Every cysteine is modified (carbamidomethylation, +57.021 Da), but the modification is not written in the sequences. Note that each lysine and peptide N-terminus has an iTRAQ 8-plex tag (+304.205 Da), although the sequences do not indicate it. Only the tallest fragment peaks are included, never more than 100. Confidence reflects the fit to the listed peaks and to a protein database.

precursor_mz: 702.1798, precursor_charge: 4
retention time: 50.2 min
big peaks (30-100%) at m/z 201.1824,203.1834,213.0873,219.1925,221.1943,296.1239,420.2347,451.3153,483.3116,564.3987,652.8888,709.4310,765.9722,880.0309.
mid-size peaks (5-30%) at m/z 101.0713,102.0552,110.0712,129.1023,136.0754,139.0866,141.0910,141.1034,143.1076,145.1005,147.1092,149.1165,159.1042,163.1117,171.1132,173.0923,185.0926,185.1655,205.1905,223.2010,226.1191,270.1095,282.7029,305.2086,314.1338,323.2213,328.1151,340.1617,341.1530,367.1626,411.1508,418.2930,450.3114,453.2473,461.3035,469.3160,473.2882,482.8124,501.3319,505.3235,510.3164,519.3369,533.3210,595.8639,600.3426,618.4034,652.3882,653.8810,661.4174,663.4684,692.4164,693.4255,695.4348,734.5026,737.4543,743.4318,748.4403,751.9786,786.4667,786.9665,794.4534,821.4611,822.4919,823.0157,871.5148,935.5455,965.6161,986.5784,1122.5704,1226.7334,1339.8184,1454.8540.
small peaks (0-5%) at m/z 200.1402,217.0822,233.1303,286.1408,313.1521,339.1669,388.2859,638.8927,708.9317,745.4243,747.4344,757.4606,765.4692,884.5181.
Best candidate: DIKPQNLLLDPDTAVLK
Certainty: highly likely, 90%
Also possible: nothing close
Precursor mass error: +4.3 ppm; Explained intensity: 54%; Bonds covered: 12 of 16; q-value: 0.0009; Stretches of unproven order: P4-Q5, L9-D10, P11-T13
Fragment ions:
ion	m/z
y1	451.3153
y2	564.3987
b3²⁺	483.3116
b7²⁺	709.4310
b6²⁺	652.8888
b10²⁺	880.0309
b8²⁺	765.9722
b1	420.2347
int(PDT-H2O)	296.1239
int(DP)	213.0873
y3	663.4684
b3	965.6161
tag ion	305.2086
int(PDT)	314.1338
int(PQN)	340.1617
b5²⁺	595.8639
b2	533.3210
int(DP-CO)	185.0926
y4	734.5026
int(PQ)	226.1191
Q immonium	101.0713
b10-NH3²⁺	871.5148
a2	505.3235
int(TA)	173.0923
y2²⁺	282.7029
int(AV)	171.1132
b8-NH3²⁺	757.4606
int(DT)	217.0822

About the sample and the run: In terms of species, the sample is from Capra hircus. Sample conditions: strain: Anhui white goat; material: ovary; itraq mix: prepubertal and pubertal ovaries. Cleaved with trypsin. Source instrument: Q Exactive HF.